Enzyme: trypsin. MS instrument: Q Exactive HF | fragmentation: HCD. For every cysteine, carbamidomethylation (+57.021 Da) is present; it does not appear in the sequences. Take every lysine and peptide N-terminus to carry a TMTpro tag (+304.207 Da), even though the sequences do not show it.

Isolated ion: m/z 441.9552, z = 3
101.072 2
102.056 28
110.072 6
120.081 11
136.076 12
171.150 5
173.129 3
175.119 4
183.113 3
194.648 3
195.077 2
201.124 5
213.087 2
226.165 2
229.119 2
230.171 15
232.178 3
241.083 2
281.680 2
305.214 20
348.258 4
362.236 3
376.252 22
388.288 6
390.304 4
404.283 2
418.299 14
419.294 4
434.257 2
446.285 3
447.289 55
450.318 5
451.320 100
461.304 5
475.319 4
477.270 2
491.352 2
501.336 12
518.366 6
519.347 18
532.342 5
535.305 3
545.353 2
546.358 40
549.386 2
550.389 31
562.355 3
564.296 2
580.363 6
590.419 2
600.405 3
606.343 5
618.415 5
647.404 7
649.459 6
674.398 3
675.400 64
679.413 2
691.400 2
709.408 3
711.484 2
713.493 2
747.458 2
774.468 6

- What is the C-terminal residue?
  K (lysine).

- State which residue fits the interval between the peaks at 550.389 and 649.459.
  For a gap of 99.070, the match is valine (V), with residue mass 99.068.

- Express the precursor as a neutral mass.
  Neutral mass: 1322.844 Da; formula: (m/z − 1.00728) × 3.

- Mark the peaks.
  * 102.056 = immonium E
* 201.124 = internal-VE-CO
* 226.165 = y_1++
* 229.119 = internal-VE
* 305.214 = cleaved tag
* 348.258 = a_1
* 376.252 = b_1
* 419.294 = a_2
* 447.289 = b_2
* 451.320 = y_1
* 518.366 = a_3
* 546.358 = b_3
* 550.389 = y_2
* 647.404 = a_4
* 649.459 = y_3
* 675.400 = b_4
* 774.468 = b_5

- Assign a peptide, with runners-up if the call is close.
  #1 AAVEVVK: 95%